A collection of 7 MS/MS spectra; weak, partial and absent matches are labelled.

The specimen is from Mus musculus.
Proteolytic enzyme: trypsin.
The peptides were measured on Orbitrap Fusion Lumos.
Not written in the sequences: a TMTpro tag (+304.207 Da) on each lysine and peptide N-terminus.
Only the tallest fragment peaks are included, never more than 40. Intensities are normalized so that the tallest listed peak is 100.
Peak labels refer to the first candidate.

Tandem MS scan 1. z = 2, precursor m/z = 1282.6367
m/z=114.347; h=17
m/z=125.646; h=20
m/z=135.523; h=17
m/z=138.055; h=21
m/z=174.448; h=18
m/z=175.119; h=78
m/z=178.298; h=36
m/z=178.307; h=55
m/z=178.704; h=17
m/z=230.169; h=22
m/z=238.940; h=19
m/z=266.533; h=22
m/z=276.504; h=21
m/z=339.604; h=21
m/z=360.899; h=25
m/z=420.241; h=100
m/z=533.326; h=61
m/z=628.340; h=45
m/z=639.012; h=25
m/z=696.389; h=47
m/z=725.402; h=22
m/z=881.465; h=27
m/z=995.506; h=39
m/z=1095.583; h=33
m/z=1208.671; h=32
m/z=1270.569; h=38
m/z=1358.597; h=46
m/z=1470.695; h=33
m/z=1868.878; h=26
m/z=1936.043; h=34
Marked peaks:
175.119 → y1+
628.340 → y6+
1270.569 → y12+
1470.695 → y14+
1868.878 → y18+
420.241 → b1+
533.326 → b2+
696.389 → b3+
881.465 → b5+
995.506 → b6+
Candidates:
1. DLYANNVLSGGTTM(diox)YPGIADR 35%
2. anything else 65%
Precursor neutral mass: 2563.259 Da

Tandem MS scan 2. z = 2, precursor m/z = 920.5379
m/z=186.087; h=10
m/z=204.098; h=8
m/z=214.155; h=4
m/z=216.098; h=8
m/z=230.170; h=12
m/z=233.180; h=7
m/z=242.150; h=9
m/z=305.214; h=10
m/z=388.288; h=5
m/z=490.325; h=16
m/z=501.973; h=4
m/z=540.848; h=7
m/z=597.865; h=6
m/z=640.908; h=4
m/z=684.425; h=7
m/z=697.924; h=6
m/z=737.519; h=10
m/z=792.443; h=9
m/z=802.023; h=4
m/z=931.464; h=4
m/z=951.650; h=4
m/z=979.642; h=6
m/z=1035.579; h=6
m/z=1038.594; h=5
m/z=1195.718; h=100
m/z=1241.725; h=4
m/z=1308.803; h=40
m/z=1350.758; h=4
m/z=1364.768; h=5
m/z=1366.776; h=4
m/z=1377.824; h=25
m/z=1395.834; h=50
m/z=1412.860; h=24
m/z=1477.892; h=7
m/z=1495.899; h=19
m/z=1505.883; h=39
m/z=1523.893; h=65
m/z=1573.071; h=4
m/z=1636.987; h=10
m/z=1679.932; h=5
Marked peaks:
204.098 → y2+
737.519 → b1+
979.642 → b3+
1195.718 → b5+
1308.803 → b6+
1395.834 → b7+
1523.893 → b8+
1636.987 → b9+
186.087 → y2-H2O+
1377.824 → b7-H2O+
1505.883 → b8-H2O+
951.650 → a3+
1495.899 → a8+
214.155 → int(QI-CO)
216.098 → int(SQ)
242.150 → int(QI)
305.214 → tag ion
Candidates:
1. KLETDISQIQG 99%
PTMs: only the fixed ones
Precursor error: +0.7 ppm
Backbone bonds with an ion: 7 of 10
Precursor neutral mass: 1839.061 Da
Order not shown by the fragments: L2-E3, T4-D5, Q10-G11

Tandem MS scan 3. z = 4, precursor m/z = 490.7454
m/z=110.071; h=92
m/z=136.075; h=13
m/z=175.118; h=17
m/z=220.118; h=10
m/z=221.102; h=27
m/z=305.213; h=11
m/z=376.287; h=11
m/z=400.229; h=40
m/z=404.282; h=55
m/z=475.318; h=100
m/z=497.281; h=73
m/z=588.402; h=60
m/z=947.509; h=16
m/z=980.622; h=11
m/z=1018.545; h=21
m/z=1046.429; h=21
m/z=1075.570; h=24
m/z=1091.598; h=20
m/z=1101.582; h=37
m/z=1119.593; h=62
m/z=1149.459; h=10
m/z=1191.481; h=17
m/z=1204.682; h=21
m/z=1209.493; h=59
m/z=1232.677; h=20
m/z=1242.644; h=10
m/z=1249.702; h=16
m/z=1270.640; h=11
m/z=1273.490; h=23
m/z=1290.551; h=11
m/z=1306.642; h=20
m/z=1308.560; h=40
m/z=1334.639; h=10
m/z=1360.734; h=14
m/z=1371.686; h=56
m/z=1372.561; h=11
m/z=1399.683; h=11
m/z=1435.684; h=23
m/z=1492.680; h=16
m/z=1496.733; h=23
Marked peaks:
175.118 → y1+
400.229 → y4+
497.281 → y5+
1273.490 → y11+
1372.561 → y12+
404.282 → b1+
475.318 → b2+
588.402 → b3+
1046.429 → y10-CH4SO+
1209.493 → y11-CH4SO+
1308.560 → y12-CH4SO+
1492.680 → y14-CH4SO+
1399.683 → b10-CH4SO+
1496.733 → b11-CH4SO+
376.287 → a1+
136.075 → immonium Y
305.213 → tag ion
Candidates:
1. VALVYGQM(ox)NEPPGAR and a calcium ion in place of two protons (+37.947 Da), position not fixed by the fragments 90%
Precursor neutral mass: 1958.952 Da

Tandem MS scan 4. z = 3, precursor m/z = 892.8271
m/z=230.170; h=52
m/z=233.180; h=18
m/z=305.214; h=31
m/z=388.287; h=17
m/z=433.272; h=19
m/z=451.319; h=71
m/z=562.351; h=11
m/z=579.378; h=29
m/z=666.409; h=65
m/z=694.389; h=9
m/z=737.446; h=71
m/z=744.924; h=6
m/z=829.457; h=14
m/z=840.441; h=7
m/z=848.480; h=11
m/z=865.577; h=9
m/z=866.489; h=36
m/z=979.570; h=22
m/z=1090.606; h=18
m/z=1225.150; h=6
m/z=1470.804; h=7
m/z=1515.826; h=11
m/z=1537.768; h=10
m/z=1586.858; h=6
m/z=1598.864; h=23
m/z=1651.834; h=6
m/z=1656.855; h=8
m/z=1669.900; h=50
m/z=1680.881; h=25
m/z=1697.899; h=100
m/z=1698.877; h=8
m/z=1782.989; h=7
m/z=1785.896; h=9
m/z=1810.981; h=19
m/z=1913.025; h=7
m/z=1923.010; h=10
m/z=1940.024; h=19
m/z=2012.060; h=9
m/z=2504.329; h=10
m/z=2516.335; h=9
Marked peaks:
451.319 → y1+
579.378 → y2+
666.409 → y3+
737.446 → y4+
866.489 → y5+
979.570 → y6+
1090.606 → y7+
433.272 → b1+
865.577 → b2+
694.389 → b6++
1515.826 → b7+
1586.858 → b8+
1697.899 → b9+
1810.981 → b10+
1940.024 → b11+
562.351 → y2-NH3+
848.480 → y5-H2O+
1680.881 → b9-NH3+
840.441 → b9-H2O++
1923.010 → b11-NH3+
1669.900 → a9+
1782.989 → a10+
305.214 → tag ion
Candidates:
1. QKYEETQAE(-h2o)LEASQK 90%
PTMs: dehydration on E9
Precursor error: +0.3 ppm
Backbone bonds with an ion: 11 of 14
Precursor neutral mass: 2675.459 Da
Order not shown by the fragments: Y3-T6

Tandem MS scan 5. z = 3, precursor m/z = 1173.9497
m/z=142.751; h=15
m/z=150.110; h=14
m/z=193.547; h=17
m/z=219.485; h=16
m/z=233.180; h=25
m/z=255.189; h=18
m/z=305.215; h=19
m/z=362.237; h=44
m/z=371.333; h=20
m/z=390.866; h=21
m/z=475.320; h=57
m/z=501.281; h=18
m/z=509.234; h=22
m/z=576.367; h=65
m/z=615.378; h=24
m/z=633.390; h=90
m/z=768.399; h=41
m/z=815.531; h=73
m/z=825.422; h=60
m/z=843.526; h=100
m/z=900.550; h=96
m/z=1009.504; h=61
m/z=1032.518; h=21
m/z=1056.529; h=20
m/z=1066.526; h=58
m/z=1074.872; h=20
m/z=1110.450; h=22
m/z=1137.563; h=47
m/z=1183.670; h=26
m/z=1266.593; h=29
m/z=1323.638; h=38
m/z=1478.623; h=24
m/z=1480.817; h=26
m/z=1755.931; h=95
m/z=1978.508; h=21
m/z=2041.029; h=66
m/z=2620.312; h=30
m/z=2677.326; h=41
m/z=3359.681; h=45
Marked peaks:
501.281 → y5+
768.399 → y8+
825.422 → y9+
1009.504 → y11+
1066.526 → y12+
1137.563 → y13+
1266.593 → y14+
1323.638 → y15+
1755.931 → y16+
2041.029 → y19+
1056.529 → y20++
2620.312 → y26+
2677.326 → y27+
362.237 → b1+
475.320 → b2+
576.367 → b3+
633.390 → b4+
843.526 → b6+
900.550 → b7+
1183.670 → b10+
615.378 → b4-H2O+
815.531 → a6+
509.234 → int(P(ox)P(ox)GPAG)
305.215 → tag ion
Candidates:
1. GLTGPIGP(ox)P(ox)GPAGAP(ox)GDKGEAGPSGPP(ox)GPTGAR 65%
2. anything else 35%
Precursor neutral mass: 3518.827 Da

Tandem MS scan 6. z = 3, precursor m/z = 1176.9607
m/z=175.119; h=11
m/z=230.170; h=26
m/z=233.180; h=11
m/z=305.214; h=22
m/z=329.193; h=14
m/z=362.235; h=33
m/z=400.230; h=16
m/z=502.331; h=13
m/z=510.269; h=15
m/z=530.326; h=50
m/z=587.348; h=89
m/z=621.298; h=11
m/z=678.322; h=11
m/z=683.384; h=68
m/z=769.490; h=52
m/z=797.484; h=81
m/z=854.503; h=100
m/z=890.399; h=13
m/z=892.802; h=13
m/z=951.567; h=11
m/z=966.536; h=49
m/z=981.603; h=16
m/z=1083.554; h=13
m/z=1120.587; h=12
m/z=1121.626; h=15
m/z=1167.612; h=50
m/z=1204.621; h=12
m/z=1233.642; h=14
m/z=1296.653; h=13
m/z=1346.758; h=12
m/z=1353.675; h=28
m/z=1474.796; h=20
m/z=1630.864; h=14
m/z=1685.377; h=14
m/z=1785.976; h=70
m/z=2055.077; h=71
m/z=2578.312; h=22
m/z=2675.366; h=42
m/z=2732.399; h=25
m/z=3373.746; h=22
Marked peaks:
175.119 → y1+
329.193 → y3+
400.230 → y4+
683.384 → y7+
966.536 → y10+
1167.612 → y13+
1296.653 → y14+
1353.675 → y15+
1785.976 → y16+
2055.077 → y19+
1120.587 → y21++
1204.621 → y23++
2578.312 → y25+
2675.366 → y26+
2732.399 → y27+
362.235 → b1+
530.326 → b3+
587.348 → b4+
797.484 → b6+
854.503 → b7+
951.567 → b8+
1121.626 → b10+
1474.796 → b14+
1083.554 → y20-NH3++
502.331 → a3+
769.490 → a6+
305.214 → tag ion
Candidates:
1. GPAGPIGPP(ox)GPAGQPGDKGEGGSP(ox)GLP(ox)GIAGPR 75%
2. anything else 25%
Precursor neutral mass: 3527.860 Da

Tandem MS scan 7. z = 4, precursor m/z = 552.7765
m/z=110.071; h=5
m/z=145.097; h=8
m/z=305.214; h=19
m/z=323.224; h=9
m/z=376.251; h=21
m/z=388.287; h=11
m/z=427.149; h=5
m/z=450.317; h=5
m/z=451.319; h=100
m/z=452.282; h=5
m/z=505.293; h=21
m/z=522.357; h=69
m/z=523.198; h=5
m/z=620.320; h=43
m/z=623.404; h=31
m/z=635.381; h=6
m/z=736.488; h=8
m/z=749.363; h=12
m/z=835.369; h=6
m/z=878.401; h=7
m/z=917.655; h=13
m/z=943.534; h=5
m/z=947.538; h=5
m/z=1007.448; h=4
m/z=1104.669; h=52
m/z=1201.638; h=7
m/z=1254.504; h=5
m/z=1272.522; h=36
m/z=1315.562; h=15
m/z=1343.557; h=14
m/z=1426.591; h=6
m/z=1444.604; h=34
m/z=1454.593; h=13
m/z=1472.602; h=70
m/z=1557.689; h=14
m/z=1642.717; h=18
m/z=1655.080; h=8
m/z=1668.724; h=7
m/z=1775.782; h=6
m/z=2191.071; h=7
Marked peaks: no ion series assigned
Candidates: not identified
Precursor neutral mass: 2207.077 Da